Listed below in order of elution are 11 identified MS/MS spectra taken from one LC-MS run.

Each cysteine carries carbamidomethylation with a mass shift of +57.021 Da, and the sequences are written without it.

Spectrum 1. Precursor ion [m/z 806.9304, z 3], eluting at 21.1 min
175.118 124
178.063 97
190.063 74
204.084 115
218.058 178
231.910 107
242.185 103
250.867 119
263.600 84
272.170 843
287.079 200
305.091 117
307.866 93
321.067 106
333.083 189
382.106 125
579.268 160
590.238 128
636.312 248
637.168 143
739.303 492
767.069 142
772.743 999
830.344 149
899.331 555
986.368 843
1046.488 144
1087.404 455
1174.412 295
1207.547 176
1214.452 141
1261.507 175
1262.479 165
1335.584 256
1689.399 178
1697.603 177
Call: GCCGDSGCCGSSSTSCCCFPR (strong)
Bond coverage: 9 of 20
Order not shown by the fragments: G1-C2, C3-S6, G7-S13, C18-F19
Explained peaks: 175.118: y1+, 272.170: y2+, 579.268: y4+, 739.303: y5+, 899.331: y6+, 986.368: y7+, 1087.404: y8+, 218.058: b2+, 637.168: b6+, 190.063: a2+, 287.079: internal SGC-H2O, 305.091: internal SGC, 321.067: internal CC, 333.083: internal CGD

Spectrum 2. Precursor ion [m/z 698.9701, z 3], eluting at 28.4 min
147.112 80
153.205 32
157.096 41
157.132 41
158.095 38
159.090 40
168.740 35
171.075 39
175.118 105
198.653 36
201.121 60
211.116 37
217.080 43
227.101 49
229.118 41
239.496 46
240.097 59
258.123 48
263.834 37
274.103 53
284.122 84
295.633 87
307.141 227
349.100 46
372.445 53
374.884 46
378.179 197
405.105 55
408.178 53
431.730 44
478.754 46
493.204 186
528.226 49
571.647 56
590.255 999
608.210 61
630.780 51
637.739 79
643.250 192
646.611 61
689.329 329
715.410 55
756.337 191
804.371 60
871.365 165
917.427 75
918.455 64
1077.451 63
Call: QQCKDIDECDIVPDACK selected as M+1 (strong)
Bond coverage: 8 of 16
Order not shown by the fragments: Q1-E8, D10-I11
Explained peaks: 147.112: y1+, 307.141: y2+, 378.179: y3+, 493.204: y4+, 590.255: y5+, 295.633: y5++, 689.329: y6+, 917.427: y8+, 1077.451: y9+, 240.097: b2-NH3+, 528.226: b4-NH3+, 643.250: b5-NH3+, 756.337: b6-NH3+, 871.365: b7-NH3+, 637.739: b10-H2O++, 201.121: internal DI-CO, 229.118: internal DI, 284.122: internal PDA, 405.105: internal DEC

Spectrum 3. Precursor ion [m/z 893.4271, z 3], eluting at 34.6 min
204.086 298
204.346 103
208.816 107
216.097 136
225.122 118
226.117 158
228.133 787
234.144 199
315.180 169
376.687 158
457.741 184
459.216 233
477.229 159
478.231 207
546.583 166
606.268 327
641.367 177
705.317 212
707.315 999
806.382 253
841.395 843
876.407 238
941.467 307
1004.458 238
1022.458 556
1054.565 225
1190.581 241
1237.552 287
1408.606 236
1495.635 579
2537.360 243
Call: VQWKVDNALQSGNSQESVTEQDSK selected as M+1 (strong)
Bond coverage: 13 of 23
Order not shown by the fragments: V1-Q2, W3-V5, D6-A8, G12-N13, S14-Q15, E16-S17, Q21-D22, S23-K24
Explained peaks: 234.144: y2+, 477.229: y4+, 606.268: y5+, 707.315: y6+, 806.382: y7+, 1022.458: y9+, 1237.552: y11+, 1408.606: y13+, 1495.635: y14+, 228.133: b2+, 641.367: b5+, 941.467: b8+, 1054.565: b9+, 459.216: y4-H2O+, 1004.458: y9-H2O+, 216.097: internal QS, 315.180: internal WK

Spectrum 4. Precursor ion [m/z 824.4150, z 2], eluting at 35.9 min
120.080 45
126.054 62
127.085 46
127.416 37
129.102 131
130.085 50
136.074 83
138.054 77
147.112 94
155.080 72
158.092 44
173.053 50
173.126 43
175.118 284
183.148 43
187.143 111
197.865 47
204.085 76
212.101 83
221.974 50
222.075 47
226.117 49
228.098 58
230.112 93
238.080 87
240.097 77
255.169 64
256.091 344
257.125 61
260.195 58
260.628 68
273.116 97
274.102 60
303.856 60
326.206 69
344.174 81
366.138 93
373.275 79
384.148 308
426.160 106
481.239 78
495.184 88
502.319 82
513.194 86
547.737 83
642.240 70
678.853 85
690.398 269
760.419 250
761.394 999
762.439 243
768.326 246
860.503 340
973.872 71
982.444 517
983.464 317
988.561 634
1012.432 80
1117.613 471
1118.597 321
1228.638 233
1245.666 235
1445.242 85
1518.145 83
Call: DGTQQEGAVASTELLK selected as M+1 (strong)
Bond coverage: 10 of 15
Order not shown by the fragments: D1-G2, Q5-E6, G7-A8, V9-A10, S11-T12
Explained peaks: 147.112: y1+, 260.195: y2+, 373.275: y3+, 502.319: y4+, 690.398: y6+, 860.503: y8+, 988.561: y10+, 1245.666: y12+, 173.053: b2+, 274.102: b3+, 129.102: y1-H2O+, 130.085: y1-NH3+, 1228.638: y12-NH3+, 678.853: y13-NH3++, 256.091: b3-H2O+, 384.148: b4-H2O+, 513.194: b5-NH3+

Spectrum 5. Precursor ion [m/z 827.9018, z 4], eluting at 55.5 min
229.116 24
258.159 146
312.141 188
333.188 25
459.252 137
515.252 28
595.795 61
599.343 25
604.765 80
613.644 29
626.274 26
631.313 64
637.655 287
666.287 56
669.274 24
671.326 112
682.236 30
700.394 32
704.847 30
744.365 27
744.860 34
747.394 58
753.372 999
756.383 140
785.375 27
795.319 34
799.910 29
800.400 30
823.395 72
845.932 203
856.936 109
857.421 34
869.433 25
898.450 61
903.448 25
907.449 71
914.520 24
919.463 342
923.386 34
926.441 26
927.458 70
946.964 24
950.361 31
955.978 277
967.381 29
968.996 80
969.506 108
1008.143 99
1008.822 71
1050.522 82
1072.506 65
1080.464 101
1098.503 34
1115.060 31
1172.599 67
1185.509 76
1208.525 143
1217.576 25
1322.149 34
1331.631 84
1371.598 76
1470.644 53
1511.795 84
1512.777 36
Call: WVGADHADDIQYVFGKPFATPTGYRPQDR selected as M+1 (strong)
Bond coverage: 13 of 28
Order not shown by the fragments: W1-V2, G3-H6, A7-D9, G15-K16, T20-R25, P26-R29
Explained peaks: 515.252: y4+, 595.795: y10++, 631.313: y11++, 704.847: y12++, 753.372: y13++, 845.932: y15++, 919.463: y16++, 968.996: y17++, 1050.522: y18++, 1008.143: y27+++, 666.287: b6+, 967.381: b9+, 1080.464: b10+, 1208.525: b11+, 604.765: b11++, 1470.644: b13+, 1072.506: y9-NH3+, 744.365: y13-H2O++, 744.860: y13-NH3++, 258.159: a2+, 823.395: prec-NH3++++, 229.116: internal DI, 333.188: internal FGK, 969.506: y17++ isotope

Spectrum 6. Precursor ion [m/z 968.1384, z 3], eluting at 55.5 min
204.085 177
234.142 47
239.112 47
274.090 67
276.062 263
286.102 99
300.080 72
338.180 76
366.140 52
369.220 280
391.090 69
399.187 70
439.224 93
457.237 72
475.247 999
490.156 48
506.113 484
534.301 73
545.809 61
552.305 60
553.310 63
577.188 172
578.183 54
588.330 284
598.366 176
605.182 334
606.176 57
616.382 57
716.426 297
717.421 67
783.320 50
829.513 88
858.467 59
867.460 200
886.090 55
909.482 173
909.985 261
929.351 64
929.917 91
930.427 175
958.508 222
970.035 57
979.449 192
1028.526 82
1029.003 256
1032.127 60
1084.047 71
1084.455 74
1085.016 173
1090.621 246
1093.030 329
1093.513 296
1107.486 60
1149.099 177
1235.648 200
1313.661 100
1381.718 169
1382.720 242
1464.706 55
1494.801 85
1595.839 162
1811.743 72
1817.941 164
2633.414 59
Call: DCDDVLQTHPSGTQSGIFNIKLPGSSK selected as M+1 (strong)
Bond coverage: 12 of 26
Order not shown by the fragments: D1-C2, L6-Q7, T8-H9, P10-I17, F18-N19, P23-S25, S26-K27
Explained peaks: 234.142: y2+, 475.247: y5+, 588.330: y6+, 716.426: y7+, 829.513: y8+, 1090.621: y10+, 545.809: y10++, 1817.941: y18+, 909.482: y18++, 1028.526: y20++, 1149.099: y22++, 1313.661: y25++, 276.062: b2+, 391.090: b3+, 506.113: b4+, 605.182: b5+, 1084.455: b9+, 1811.743: b17+, 1093.513: b20++, 457.237: y5-H2O+, 1084.047: y21-NH3++, 929.351: b8-H2O+, 577.188: a5+, 239.112: internal TH, 490.156: internal CDDV, 909.985: y18++ isotope

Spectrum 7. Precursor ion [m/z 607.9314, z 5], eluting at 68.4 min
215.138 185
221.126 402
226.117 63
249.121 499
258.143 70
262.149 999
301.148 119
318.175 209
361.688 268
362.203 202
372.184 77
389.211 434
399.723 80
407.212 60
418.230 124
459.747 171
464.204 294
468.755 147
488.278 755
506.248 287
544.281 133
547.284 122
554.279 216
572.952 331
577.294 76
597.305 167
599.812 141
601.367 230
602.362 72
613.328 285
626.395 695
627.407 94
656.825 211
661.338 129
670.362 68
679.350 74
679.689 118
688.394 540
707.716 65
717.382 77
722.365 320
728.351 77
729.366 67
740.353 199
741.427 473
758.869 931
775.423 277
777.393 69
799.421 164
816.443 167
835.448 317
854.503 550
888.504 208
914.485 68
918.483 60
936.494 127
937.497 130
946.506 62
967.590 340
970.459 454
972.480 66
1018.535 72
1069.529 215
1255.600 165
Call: [+42.0106]-AHRFPALTQEQKKELSEIAQSIVANGK (very strong)
Bond coverage: 14 of 26
Order not shown by the fragments: A1-R3, P5-A6, Q9-E10, K12-E17, I18-A19, N25-K27
Explained peaks: 318.175: y3+, 389.211: y4+, 488.278: y5+, 601.367: y6+, 688.394: y7+, 816.443: y8+, 407.212: b3+, 554.279: b4+, 722.365: b6+, 361.688: b6++, 835.448: b7+, 418.230: b7++, 936.494: b8+, 468.755: b8++, 597.305: b10++, 661.338: b11++, 1018.535: b17++, 679.350: b17+++, 301.148: y3-NH3+, 372.184: y4-NH3+, 799.421: y8-NH3+, 399.723: y8-H2O++, 599.812: y12-H2O++, 918.483: b8-H2O+, 459.747: b8-H2O++, 679.689: b17+++ isotope, 937.497: b8+ isotope

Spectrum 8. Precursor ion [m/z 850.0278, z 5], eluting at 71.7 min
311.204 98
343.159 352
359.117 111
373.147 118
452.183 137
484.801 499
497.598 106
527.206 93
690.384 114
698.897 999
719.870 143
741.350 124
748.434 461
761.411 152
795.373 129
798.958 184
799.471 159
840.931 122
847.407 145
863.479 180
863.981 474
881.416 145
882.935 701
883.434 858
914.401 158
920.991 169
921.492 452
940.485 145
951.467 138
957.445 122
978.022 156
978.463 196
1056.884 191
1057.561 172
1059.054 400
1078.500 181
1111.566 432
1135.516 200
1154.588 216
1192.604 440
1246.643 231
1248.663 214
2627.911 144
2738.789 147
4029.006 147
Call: DNENVVNEYSSELEKHQLYIDETVNSNIPTNLRVLR selected as M+1 (strong)
Bond coverage: 8 of 35
Order not shown by the fragments: D1-E3, N4-Y9, S10-I20, N25-I28, P29-R36
Explained peaks: 484.801: y8++, 698.897: y12++, 748.434: y13++, 798.958: y14++, 863.479: y15++, 920.991: y16++, 1056.884: y27+++, 359.117: b3+, 690.384: y12-NH3++, 343.159: internal ENV, 863.981: y15++ isotope, 921.492: y16++ isotope

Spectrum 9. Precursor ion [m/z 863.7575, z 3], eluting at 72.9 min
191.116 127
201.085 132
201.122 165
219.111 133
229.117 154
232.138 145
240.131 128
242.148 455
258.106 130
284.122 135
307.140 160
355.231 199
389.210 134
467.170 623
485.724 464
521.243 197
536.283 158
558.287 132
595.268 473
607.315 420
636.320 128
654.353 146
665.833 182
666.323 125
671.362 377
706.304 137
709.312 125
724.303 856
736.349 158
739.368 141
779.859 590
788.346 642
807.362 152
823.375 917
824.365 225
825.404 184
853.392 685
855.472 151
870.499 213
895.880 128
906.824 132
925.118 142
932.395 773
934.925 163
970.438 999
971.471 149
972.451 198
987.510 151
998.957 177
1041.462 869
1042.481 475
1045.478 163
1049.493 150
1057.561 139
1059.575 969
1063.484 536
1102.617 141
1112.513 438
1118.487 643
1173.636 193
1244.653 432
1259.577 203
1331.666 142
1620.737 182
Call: ATKEQLKAVMDDFAAFVEKCCK (very strong)
Bond coverage: 13 of 21
Order not shown by the fragments: A1-Q5, V9-D12, C21-K22
Explained peaks: 307.140: y2+, 467.170: y3+, 595.268: y4+, 724.303: y5+, 823.375: y6+, 970.438: y7+, 485.724: y7++, 1041.462: y8+, 521.243: y8++, 1112.513: y9+, 1259.577: y10+, 895.880: y15++, 558.287: b5+, 671.362: b6+, 870.499: b8+, 665.833: b12++, 739.368: b13++, 706.304: y5-H2O+, 654.353: b6-NH3+

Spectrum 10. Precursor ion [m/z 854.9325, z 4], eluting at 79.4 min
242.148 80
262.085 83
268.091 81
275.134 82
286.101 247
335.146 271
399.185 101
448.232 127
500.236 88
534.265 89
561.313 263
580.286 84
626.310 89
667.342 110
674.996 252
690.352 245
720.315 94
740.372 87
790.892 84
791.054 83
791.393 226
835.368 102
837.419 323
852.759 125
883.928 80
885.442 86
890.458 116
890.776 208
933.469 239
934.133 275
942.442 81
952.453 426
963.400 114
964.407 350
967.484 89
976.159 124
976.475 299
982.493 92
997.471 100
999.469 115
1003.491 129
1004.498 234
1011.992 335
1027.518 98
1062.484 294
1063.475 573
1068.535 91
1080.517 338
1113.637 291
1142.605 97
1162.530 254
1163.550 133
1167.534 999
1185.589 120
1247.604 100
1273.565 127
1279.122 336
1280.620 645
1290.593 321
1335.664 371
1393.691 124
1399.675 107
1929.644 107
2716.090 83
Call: HSTVLENTDGKTLPSWGQALLSQDFELLCR selected as M+1 (strong)
Bond coverage: 15 of 29
Order not shown by the fragments: H1-E6, N7-D9, G10-S15, G17-Q18, C29-R30
Explained peaks: 335.146: y2+, 448.232: y3+, 561.313: y4+, 690.352: y5+, 837.419: y6+, 952.453: y7+, 1080.517: y8+, 1167.534: y9+, 1280.620: y10+, 1393.691: y11+, 667.342: b6+, 997.471: b9+, 790.892: b15++, 883.928: b16++, 976.475: b18++, 1011.992: b19++, 674.996: b19+++, 1068.535: b20++, 1062.484: y8-H2O+, 1063.475: y8-NH3+, 967.484: b18-H2O++, 1003.491: b19-NH3++, 791.393: b15++ isotope

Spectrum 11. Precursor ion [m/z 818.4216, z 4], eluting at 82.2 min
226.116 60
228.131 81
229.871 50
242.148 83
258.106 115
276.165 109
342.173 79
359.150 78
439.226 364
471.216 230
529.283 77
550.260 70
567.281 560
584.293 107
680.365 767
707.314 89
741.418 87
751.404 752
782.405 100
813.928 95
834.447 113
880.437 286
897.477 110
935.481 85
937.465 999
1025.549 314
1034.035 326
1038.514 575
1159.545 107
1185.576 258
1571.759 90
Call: NVQELKEAIKSLQWMAGGTFTGEALQYTR selected as M+1 (strong)
Bond coverage: 16 of 28
Order not shown by the fragments: N1-Q3, K6-I9, K10-Q13, M15-A16, G17-T19, T28-R29
Explained peaks: 276.165: y2+, 439.226: y3+, 567.281: y4+, 680.365: y5+, 751.404: y6+, 880.437: y7+, 937.465: y8+, 1038.514: y9+, 1185.576: y10+, 342.173: b3+, 471.216: b4+, 584.293: b5+, 1025.549: b9+, 741.418: b13++, 834.447: b14++, 935.481: b16++, 550.260: y4-NH3+, 1034.035: b19-H2O++, 228.131: internal VQ, 242.148: internal LQ, 258.106: internal QE, 359.150: internal TGEA

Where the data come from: The material is from Homo sapiens. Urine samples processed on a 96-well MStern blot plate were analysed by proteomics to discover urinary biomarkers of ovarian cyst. Sample conditions: material: urine; method: MStern blot, Q Exactive, 75 min gradient, DDA. Proteolytic enzyme: trypsin. Precursor fragmentation: HCD.